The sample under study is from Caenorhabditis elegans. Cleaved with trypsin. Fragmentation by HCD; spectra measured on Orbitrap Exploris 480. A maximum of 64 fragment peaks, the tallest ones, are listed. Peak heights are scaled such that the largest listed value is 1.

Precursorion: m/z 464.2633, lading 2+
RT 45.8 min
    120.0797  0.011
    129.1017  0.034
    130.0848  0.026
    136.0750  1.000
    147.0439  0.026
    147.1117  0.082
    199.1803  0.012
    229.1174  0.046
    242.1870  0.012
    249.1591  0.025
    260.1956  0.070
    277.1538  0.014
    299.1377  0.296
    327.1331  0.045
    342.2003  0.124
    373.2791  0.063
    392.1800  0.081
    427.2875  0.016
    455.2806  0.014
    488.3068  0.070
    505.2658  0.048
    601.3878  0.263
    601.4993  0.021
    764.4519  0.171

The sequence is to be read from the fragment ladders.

In neutral form, the 2+ precursor at m/z 464.2633 has a mass of 926.512 Da.

y ions in order from the C-terminus, measured from water plus a proton (19.018):
y1 147.1117: +128.0939 = K
y2 260.1956: +113.0839 = L/I
y3 373.2791: +113.0835 = L/I
y4 488.3068: +115.0277 = D
y5 601.3878: +113.0810 = L/I
y6 764.4519: +163.0641 = Y
The last y ion falls 163.07 short of MH+, which corresponds to Y

For the matched peptide, YYIDLLK, the calculated mass is 926.511 Da. These steps cannot tell L from I.

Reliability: firm
Peak assignments:
  129.1017 y1-H2O
  130.0848 y1-NH3
  136.0750 immonium Y
  147.1117 y1
  229.1174 internal-ID
  242.1870 y2-H2O
  249.1591 internal-YI-CO
  260.1956 y2
  277.1538 internal-YI
  299.1377 a2
  327.1331 b2
  342.2003 internal-IDL
  373.2791 y3
  392.1800 internal-YID
  455.2806 internal-IDLL
  488.3068 y4
  505.2658 internal-YIDL
  601.3878 y5
  764.4519 y6